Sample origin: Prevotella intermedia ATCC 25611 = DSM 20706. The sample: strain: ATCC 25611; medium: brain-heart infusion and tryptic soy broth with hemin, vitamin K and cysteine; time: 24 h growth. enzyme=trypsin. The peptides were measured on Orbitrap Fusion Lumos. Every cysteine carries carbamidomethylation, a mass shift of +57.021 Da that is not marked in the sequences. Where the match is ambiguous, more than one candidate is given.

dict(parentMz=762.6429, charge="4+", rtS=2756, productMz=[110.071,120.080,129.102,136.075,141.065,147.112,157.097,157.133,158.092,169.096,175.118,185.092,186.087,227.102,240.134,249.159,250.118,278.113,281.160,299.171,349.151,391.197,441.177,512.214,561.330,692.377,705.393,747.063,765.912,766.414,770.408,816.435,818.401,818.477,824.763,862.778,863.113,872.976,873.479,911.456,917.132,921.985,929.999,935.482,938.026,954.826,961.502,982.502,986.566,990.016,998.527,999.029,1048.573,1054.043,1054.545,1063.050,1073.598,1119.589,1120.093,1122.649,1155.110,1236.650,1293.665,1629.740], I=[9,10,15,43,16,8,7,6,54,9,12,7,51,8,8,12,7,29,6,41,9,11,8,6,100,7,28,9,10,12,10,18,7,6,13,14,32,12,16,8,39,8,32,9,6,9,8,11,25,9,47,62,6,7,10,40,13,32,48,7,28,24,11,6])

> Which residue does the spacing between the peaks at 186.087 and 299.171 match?
Gap of 113.084 observed, consistent with residue mass 113.084 for leucine or isoleucine (L/I).

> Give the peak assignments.
110.07 imm(H), 120.08 imm(F), 136.08 imm(Y), 158.09 a2, 175.12 y1, 186.09 b2, 250.12 internal YN-CO, 278.11 internal YN, 281.16 b3-H2O, 299.17 b3, 349.15 internal NYA, 391.20 internal IYN, 441.18 internal YNY, 512.21 internal YNYA, 561.33 y9^2, 692.38 y11^2, 765.91 y12^2, 766.41 y12^2 M+1, 770.41 y19^3, 816.44 y13^2, 818.40 b20^3, 824.76 y20^3, 862.78 y21^3, 863.11 y21^3 M+1, 872.98 y14^2, 873.48 y14^2 M+1, 917.13 y22^3, 930.00 y15^2, 954.83 y23^3, 990.02 y16-NH3^2, 998.53 y16^2, 999.03 y16^2 M+1, 1054.04 y17-H2O^2, 1054.55 y17-NH3^2, 1063.05 y17^2, 1119.59 y18^2, 1120.09 y18^2 M+1, 1155.11 y19^2, 1236.65 y20^2, 1293.67 y21^2

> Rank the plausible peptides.
NAIYNYALEHNLTFFDIREQHGLLR
ID confidence: near certain

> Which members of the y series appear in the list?
y1, y9, y11, y12, y13, y14, y15, y16, y17, y18, y19, y20, y21, y22 and y23.

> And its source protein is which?
23S rRNA (Uracil(1939)-C(5))-methyltransferase RlmD (CUB97_00835, A0A2M8M6V5), residues 192 to 216; number of other genes with the same peptide: 11.

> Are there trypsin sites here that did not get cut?
1 left uncut: after R18.

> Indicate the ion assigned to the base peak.
m/z 561.330 is assigned as y9^2, that is, the last 9 residues (IREQHGLLR), charge 2+.